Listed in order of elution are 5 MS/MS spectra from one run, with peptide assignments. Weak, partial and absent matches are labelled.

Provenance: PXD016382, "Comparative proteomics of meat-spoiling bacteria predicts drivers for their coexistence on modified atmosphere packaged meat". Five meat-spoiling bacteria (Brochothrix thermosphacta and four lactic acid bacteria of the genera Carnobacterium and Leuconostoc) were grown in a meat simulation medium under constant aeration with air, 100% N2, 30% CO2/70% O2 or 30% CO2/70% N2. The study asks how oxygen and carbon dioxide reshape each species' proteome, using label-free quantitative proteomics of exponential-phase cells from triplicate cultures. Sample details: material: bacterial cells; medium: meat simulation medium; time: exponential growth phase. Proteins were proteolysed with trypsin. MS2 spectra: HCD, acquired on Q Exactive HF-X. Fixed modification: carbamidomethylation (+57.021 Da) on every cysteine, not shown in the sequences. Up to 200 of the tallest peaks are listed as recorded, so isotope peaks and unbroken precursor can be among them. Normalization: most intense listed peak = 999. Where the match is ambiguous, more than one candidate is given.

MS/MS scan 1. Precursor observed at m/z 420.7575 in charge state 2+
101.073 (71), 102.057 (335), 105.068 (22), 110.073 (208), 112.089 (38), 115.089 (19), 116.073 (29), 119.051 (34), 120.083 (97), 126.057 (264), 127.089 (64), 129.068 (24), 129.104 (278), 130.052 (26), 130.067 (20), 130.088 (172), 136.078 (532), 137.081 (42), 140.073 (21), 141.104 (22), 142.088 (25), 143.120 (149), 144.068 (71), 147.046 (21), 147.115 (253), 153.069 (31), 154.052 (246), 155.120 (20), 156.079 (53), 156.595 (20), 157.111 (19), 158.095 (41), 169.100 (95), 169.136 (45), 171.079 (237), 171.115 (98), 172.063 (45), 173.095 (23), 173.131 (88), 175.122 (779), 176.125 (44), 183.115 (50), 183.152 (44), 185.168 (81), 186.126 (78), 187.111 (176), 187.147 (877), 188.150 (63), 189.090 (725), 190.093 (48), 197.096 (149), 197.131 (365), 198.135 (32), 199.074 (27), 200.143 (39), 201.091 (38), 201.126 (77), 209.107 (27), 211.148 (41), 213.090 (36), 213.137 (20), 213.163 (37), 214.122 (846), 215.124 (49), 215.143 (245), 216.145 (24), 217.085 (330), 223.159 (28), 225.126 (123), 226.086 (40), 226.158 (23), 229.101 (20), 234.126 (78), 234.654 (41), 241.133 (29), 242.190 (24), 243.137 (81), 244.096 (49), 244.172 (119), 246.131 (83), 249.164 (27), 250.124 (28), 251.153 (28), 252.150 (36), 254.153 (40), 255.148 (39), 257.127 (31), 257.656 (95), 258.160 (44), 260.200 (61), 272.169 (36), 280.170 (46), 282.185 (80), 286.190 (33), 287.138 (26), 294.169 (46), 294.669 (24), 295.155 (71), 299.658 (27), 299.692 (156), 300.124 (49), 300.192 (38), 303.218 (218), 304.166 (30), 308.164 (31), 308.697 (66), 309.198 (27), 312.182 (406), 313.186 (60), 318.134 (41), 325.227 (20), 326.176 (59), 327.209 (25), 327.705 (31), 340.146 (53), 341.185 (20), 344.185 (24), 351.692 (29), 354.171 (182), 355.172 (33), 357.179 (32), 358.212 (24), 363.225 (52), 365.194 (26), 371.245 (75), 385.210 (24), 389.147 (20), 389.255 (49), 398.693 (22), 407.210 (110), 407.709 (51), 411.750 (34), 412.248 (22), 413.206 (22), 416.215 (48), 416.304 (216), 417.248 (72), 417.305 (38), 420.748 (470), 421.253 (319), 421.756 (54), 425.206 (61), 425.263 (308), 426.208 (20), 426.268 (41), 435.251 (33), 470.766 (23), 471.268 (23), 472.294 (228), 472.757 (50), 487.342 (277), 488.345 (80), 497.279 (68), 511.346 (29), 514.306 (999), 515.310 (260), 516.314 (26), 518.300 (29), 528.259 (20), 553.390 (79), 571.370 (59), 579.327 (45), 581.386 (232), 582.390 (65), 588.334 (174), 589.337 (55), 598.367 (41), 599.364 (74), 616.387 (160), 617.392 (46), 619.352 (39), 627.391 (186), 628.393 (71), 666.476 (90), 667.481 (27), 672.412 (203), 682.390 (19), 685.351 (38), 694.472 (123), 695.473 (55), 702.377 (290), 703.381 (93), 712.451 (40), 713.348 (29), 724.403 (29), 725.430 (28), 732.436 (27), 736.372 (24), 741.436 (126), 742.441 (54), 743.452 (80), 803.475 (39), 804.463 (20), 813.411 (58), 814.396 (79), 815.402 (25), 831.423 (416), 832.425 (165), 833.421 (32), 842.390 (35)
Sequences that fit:
#1 VNIPIER: 95%
Matched peaks: 514.306 [y4], 214.122 [b2], 175.122 [y1], 102.057 [immonium E], 515.310 [y4 iso1], 627.391 [y5], 197.096 [b2-NH3], 741.436 [y6], 257.656 [y4++], 186.126 [a2], 417.248 [y3], 628.393 [y5 iso1], 497.279 [y4-NH3], 742.441 [y6 iso1], 215.124 [b2 iso1], 176.125 [y1 iso1], 258.160 [y4++ iso1], 158.095 [y1-NH3], 112.089 [immonium R-NH3], 411.750 [prec-H2O++], 304.166 [y2], 724.403 [y6-NH3], 287.138 [y2-NH3], 516.314 [y4 iso2], 327.209 [b3], 412.248 [prec-H2O++ iso1], 157.111 [y1-H2O]

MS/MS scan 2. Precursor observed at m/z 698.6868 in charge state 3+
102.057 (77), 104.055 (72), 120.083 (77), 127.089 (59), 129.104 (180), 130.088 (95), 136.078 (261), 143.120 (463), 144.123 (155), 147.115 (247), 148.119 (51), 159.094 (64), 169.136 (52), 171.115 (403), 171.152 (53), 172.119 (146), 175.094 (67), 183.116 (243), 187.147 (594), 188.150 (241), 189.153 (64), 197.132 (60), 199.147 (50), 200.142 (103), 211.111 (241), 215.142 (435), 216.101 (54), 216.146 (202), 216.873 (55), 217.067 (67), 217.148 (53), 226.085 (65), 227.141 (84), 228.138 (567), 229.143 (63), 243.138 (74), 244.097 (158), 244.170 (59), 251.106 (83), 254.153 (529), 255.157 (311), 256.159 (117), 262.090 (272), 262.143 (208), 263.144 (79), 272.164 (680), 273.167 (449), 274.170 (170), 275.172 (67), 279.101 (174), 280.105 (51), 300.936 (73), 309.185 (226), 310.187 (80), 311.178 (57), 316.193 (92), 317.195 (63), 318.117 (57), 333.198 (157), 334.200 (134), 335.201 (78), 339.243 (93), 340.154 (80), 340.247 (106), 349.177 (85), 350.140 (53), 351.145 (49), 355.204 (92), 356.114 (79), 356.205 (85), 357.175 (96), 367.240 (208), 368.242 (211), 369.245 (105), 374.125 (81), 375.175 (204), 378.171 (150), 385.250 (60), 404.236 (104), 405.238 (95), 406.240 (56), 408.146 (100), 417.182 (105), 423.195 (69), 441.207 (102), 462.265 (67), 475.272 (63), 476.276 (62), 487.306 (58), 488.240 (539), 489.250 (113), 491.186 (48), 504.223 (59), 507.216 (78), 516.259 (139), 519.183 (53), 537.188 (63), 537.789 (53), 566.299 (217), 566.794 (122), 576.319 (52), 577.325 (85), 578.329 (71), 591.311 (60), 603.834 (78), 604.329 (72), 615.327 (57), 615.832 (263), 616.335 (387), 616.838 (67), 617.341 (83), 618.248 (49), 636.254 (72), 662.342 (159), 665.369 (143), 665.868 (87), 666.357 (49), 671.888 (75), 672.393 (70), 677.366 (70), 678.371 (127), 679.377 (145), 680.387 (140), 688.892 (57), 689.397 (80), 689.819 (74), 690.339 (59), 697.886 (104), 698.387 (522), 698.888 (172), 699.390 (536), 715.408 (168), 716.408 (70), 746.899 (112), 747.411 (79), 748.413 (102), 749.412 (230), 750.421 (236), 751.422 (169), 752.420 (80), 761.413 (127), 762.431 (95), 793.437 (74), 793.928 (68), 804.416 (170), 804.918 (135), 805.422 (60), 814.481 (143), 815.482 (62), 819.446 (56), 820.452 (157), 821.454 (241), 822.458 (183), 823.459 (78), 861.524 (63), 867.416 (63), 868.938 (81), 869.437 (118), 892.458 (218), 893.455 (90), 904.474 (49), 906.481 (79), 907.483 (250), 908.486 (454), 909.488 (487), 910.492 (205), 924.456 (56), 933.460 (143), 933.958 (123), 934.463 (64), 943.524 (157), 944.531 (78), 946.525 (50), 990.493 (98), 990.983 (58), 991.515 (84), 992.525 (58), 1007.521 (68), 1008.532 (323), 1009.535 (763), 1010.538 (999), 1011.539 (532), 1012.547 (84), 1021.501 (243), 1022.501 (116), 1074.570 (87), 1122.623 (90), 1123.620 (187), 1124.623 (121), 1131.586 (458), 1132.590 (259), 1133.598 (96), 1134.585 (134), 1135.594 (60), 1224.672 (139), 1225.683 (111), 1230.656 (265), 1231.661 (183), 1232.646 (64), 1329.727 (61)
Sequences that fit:
#1 LNEEDYVVGMEVVKPEDK at M+1: 99%
Matched peaks: 228.138 [b2], 488.240 [y4], 1131.586 [y10], 616.335 [y5], 1230.656 [y11], 615.832 [y11++], 136.078 [immonium Y], 1132.590 [y10 iso1], 147.115 [y1], 211.111 [b2-NH3], 566.299 [y10++], 262.143 [y2], 1231.661 [y11 iso1], 129.104 [y1-H2O], 804.416 [y14++], 715.408 [y6], 943.524 [y8], 378.171 [int. DYV], 814.481 [y7], 665.369 [y12++], 933.460 [y16++], 804.918 [y14++ iso1], 933.958 [y16++ iso1], 869.437 [y15++ iso1], 746.899 [y13++], 200.142 [a2], 408.146 [int. EDY], 1133.598 [y10 iso2], 130.088 [y1-NH3], 355.204 [int. KPE], 1074.570 [y9], 665.868 [y12++ iso1], 617.341 [y5 iso1], 868.938 [y15++], 374.125 [int. EED], 340.154 [b3-NH3], 356.114 [int. EED-H2O], 263.144 [y2 iso1], 507.216 [int. EDYV], 944.531 [y8 iso1], 102.057 [immonium E], 104.055 [immonium M], 716.408 [y6 iso1], 934.463 [y16++ iso2], 229.143 [b2 iso1], 537.188 [int. EEDY], 815.482 [y7 iso1], 1329.727 [y12], 805.422 [y14++ iso2], 318.117 [int. GME], 924.456 [y16-H2O++], 537.789 [y9++], 148.119 [y1 iso1]

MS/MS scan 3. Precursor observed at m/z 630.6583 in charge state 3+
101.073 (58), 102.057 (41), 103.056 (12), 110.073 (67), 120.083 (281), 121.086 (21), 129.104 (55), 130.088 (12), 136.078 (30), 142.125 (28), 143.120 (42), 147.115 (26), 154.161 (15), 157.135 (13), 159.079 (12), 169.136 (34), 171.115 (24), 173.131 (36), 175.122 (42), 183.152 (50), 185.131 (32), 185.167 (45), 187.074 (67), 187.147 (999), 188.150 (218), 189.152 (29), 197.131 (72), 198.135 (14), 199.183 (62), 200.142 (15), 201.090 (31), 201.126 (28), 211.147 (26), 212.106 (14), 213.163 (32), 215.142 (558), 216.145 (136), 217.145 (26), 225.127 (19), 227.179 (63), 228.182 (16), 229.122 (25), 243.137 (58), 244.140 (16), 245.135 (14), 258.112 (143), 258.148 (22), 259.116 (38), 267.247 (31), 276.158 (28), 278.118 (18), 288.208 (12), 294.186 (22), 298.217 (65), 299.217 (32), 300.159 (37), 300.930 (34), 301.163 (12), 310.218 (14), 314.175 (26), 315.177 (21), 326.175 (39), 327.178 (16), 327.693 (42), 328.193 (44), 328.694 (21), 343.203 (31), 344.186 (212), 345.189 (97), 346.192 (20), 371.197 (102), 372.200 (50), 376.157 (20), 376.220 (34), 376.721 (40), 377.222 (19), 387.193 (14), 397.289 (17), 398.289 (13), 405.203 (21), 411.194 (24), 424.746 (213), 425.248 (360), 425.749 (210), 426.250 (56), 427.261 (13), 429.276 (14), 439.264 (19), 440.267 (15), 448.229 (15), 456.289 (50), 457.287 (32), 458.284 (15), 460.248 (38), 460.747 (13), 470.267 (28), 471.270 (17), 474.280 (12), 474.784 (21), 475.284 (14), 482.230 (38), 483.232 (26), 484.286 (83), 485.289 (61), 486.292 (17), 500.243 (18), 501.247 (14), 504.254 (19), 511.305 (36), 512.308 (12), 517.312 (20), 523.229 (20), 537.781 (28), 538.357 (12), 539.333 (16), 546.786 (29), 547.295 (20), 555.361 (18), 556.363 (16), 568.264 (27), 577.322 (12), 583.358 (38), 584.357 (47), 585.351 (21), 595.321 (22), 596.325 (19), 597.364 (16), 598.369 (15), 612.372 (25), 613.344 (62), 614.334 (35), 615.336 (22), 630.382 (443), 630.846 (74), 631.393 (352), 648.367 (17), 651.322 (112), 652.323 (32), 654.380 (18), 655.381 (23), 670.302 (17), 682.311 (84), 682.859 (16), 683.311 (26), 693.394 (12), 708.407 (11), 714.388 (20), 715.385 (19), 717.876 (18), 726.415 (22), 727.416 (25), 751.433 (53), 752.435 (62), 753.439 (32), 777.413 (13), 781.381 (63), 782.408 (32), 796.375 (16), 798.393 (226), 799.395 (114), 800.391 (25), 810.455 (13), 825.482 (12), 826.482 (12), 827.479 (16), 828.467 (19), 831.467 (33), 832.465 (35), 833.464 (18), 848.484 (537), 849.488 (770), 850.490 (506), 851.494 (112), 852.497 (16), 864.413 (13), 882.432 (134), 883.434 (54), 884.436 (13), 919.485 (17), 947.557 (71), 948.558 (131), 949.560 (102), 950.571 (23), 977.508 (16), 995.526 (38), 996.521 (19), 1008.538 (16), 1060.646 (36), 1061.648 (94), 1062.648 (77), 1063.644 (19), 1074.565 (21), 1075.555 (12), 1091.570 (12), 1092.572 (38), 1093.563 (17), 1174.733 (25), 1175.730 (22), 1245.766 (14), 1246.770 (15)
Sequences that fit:
#1 KPYDFFPLTVNYEEK: 90%
Matched peaks: 120.083 [immonium F], 798.393 [b6], 882.432 [y7], 799.395 [b6 iso1], 651.322 [b5], 682.311 [y5], 781.381 [y6], 129.104 [y1-H2O], 883.434 [y7 iso1], 102.057 [immonium E], 1092.572 [y9], 995.526 [y8], 652.323 [b5 iso1], 136.078 [immonium Y], 546.786 [y9++], 537.781 [y9-H2O++], 276.158 [y2], 568.264 [y4], 683.311 [y5 iso1], 147.115 [y1], 258.148 [y2-H2O], 121.086 [immonium F iso1], 405.203 [y3], 1074.565 [y9-H2O], 996.521 [y8 iso1], 504.254 [b4], 1008.538 [b8], 977.508 [y8-H2O], 448.229 [b7++], 387.193 [y3-H2O], 864.413 [y7-H2O], 884.436 [y7 iso2], 1091.570 [b9-H2O], 130.088 [y1-NH3], 1075.555 [y9-NH3]

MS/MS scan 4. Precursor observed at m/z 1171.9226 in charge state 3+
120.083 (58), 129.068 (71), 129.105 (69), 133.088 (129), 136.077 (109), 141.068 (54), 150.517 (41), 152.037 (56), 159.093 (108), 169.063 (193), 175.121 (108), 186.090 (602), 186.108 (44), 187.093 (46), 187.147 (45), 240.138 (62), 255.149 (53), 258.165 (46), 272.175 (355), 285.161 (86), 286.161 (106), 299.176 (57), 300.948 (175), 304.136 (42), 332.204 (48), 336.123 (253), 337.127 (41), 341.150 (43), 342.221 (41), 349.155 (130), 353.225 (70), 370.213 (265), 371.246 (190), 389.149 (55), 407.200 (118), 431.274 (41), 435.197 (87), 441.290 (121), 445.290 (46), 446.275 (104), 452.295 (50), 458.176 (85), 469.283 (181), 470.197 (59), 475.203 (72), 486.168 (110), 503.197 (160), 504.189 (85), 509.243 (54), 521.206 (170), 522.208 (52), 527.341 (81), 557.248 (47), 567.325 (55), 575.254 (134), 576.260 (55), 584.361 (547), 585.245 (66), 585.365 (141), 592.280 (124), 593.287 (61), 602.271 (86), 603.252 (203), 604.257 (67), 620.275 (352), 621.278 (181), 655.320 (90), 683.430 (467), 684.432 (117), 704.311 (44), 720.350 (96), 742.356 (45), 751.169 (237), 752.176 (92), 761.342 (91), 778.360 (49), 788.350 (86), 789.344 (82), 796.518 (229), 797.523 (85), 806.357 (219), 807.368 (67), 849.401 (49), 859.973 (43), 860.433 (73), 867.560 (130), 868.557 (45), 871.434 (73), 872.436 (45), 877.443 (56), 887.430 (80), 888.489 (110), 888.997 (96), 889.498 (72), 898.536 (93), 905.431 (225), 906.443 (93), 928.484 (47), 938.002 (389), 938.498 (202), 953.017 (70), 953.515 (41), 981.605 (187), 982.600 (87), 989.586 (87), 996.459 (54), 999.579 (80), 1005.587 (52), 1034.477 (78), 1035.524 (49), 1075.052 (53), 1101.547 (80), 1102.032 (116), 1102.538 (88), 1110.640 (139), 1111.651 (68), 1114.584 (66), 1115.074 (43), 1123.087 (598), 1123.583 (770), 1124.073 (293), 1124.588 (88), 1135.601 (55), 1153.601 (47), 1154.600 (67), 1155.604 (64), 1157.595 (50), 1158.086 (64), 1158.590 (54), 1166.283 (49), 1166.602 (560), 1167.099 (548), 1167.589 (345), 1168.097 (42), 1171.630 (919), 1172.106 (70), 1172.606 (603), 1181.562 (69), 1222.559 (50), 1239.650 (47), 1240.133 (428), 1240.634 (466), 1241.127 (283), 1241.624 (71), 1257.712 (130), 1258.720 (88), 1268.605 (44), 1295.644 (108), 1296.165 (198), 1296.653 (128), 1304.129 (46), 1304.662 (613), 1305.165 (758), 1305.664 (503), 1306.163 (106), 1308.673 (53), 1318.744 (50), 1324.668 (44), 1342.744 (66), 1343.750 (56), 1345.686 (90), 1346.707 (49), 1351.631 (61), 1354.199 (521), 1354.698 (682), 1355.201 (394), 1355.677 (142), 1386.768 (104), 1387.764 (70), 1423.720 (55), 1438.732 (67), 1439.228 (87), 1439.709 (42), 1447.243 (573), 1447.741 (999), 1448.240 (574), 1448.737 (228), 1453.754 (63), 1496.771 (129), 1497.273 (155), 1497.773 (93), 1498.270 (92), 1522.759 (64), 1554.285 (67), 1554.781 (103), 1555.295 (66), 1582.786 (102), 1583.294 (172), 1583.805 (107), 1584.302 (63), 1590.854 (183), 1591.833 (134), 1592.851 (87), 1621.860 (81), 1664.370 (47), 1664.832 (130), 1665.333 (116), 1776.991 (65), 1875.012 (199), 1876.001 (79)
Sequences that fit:
#1 GQYGDVWVEFSPNEEGKGFEFENAIVGGVVPR at M+1: 99%
Matched peaks: 1447.741 [y26++ iso1], 1123.583 [y21++ iso1], 1305.165 [y24++ iso1], 1354.698 [y25++ iso1], 1304.662 [y24++], 186.090 [b2], 1123.087 [y21++], 1448.240 [y26++ iso2], 1447.243 [y26++], 1166.602 [y22++], 1167.099 [y22++ iso1], 584.361 [y6], 1354.199 [y25++], 1305.664 [y24++ iso2], 683.430 [y7], 1240.634 [y23++ iso1], 1240.133 [y23++], 1355.201 [y25++ iso2], 272.175 [y2], 620.275 [b6], 1241.127 [y23++ iso2], 336.123 [int. YGD], 796.518 [y8], 1448.737 [y26++ iso3], 905.431 [b8], 806.357 [b7], 603.252 [b6-NH3], 169.063 [b2-NH3], 371.246 [y3], 981.605 [y10], 1590.854 [y15], 621.278 [b6 iso1], 1583.294 [y29++ iso1], 521.206 [b5], 503.197 [b5-H2O], 1497.273 [y27++ iso1], 585.365 [y6 iso1], 1110.640 [y11], 1257.712 [y12], 349.155 [b3], 867.560 [y9], 1496.771 [y27++], 592.280 [a6], 684.432 [y7 iso1], 888.489 [y17++], 136.077 [immonium Y], 175.121 [y1], 1295.644 [y24-H2O++], 159.093 [immonium W], 1583.805 [y29++ iso2], 1306.163 [y24++ iso3], 286.161 [int. VW], 1386.768 [y13], 1554.781 [y28++ iso1], 1582.786 [y29++], 888.997 [y17++ iso1], 906.443 [b8 iso1], 1497.773 [y27++ iso2], 1498.270 [y27++ iso3], 1345.686 [y25-NH3++], 1258.720 [y12 iso1], 435.197 [int. YGDV], 1439.228 [y26-NH3++ iso1], 982.600 [y10 iso1], 788.350 [b7-H2O], 602.271 [b6-H2O], 797.523 [y8 iso1], 527.341 [y5], 887.430 [b8-H2O], 1034.477 [b9], 889.498 [y17++ iso2], 1241.624 [y23++ iso3], 1387.764 [y13 iso1], 953.017 [y18++], 353.225 [int. GVVP], 1111.651 [y11 iso1], 604.257 [b6-NH3 iso1], 1438.732 [y26-NH3++], 1554.285 [y28++], 1114.584 [y21-NH3++], 1555.295 [y28++ iso2], 1584.302 [y29++ iso3], 593.287 [a6 iso1], 470.197 [int. PNEE], 120.083 [immonium F], 299.176 [int. NAI], 567.325 [y6-NH3], 389.149 [b4-NH3], 255.149 [y2-NH3], 522.208 [b5 iso1], 1157.595 [y22-H2O++], 778.360 [a7], 258.165 [int. VW-CO], 187.093 [b2 iso1], 868.557 [y9 iso1], 341.150 [int. PNE], 859.973 [y16++], 953.515 [y18++ iso1], 337.127 [int. YGD iso1], 342.221 [y7++]

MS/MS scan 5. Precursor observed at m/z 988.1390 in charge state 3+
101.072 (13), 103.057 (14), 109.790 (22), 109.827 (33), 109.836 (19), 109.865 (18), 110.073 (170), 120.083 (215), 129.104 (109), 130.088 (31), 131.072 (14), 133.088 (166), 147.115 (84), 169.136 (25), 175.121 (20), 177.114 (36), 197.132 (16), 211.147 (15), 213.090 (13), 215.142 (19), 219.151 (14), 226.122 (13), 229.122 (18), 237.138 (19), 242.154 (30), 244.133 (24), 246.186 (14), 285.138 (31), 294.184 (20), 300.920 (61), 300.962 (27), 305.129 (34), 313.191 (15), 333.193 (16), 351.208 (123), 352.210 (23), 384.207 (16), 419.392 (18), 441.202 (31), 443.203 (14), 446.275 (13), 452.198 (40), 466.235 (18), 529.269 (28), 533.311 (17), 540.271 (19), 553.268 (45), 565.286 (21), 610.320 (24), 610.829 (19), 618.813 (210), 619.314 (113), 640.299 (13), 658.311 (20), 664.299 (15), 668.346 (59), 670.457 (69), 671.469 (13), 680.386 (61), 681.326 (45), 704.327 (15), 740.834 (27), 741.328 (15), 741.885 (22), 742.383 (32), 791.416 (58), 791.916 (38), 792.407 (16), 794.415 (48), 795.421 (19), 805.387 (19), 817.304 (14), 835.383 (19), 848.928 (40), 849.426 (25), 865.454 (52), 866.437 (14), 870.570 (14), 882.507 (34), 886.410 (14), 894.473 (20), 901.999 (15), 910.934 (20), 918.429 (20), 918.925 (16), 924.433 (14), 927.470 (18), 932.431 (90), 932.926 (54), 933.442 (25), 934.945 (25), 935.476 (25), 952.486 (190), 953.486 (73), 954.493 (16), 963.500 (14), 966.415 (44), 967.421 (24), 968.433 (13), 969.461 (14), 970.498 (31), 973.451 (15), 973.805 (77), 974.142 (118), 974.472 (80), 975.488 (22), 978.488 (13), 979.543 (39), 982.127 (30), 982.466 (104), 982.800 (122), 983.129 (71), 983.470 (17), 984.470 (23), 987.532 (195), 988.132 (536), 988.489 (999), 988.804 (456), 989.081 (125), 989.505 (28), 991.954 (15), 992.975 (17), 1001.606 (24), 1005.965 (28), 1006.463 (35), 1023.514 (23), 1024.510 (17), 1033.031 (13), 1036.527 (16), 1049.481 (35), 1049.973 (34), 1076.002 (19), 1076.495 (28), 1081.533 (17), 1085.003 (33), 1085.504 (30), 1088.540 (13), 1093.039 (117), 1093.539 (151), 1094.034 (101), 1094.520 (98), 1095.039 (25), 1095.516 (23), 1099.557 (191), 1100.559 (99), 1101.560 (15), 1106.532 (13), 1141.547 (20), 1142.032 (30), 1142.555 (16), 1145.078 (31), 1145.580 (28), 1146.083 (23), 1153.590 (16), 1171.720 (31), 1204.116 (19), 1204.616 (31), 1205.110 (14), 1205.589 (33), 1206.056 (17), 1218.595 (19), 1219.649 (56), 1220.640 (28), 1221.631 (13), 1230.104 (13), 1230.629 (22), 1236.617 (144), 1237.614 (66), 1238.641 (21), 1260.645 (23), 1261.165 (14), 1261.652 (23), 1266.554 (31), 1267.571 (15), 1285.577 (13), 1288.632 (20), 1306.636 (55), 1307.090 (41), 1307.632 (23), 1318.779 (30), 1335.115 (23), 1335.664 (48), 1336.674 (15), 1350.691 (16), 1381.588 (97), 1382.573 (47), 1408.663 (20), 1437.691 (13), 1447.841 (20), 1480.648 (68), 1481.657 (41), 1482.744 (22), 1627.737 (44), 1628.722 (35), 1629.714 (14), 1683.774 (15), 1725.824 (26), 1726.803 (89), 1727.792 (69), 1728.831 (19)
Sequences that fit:
#1 [Carbamyl]-GFGFIEREDGDDVFVHFSAIQSDGFK: 50%
Matched peaks: 988.132 [prec+++], 120.083 [immonium F], 618.813 [y11++], 1099.557 [y10], 952.486 [y9], 110.073 [immonium H], 1236.617 [y11], 351.208 [y3], 982.800 [prec-NH3+++ iso1], 619.314 [y11++ iso1], 129.104 [y1-H2O], 982.466 [prec-NH3+++], 1100.559 [y10 iso1], 1381.588 [b12], 932.431 [b16++], 1726.803 [b15], 147.115 [y1], 953.486 [y9 iso1], 983.129 [prec-NH3+++ iso2], 1727.792 [b15 iso1], 1480.648 [b13], 1237.614 [y11 iso1], 668.346 [y12++], 791.416 [y14++], 932.926 [b16++ iso1], 865.454 [y8], 794.415 [y7], 553.268 [y5], 681.326 [y6], 1627.737 [b14], 1481.657 [b13 iso1], 848.928 [y15++], 452.198 [b4], 791.916 [y14++ iso1], 1049.481 [b18++], 1006.463 [b17++ iso1], 305.129 [b3], 1049.973 [b18++ iso1], 1205.589 [b21++], 1085.003 [b19++], 742.383 [y13++ iso1], 130.088 [y1-NH3], 285.138 [int. HF], 1266.554 [b11], 982.127 [prec-H2O+++], 242.154 [int. IQ], 1085.504 [b19++ iso1], 1005.965 [b17++], 1076.495 [b9-H2O], 740.834 [b13++], 934.945 [y17++], 849.426 [y15++ iso1], 352.210 [y3 iso1], 1335.115 [b24++], 741.885 [y13++], 1482.744 [y13], 565.286 [b5], 294.184 [y2], 1408.663 [b25++], 1141.547 [b20++], 1218.595 [y11-H2O], 237.138 [int. VH], 1076.002 [b19-H2O++], 795.421 [y7 iso1], 466.235 [y4], 983.470 [prec-NH3+++ iso3], 1081.533 [y10-H2O], 384.207 [int. FVH], 954.493 [y9 iso2], 1101.560 [y10 iso2], 664.299 [y6-NH3], 313.191 [int. AIQ], 101.072 [immonium Q]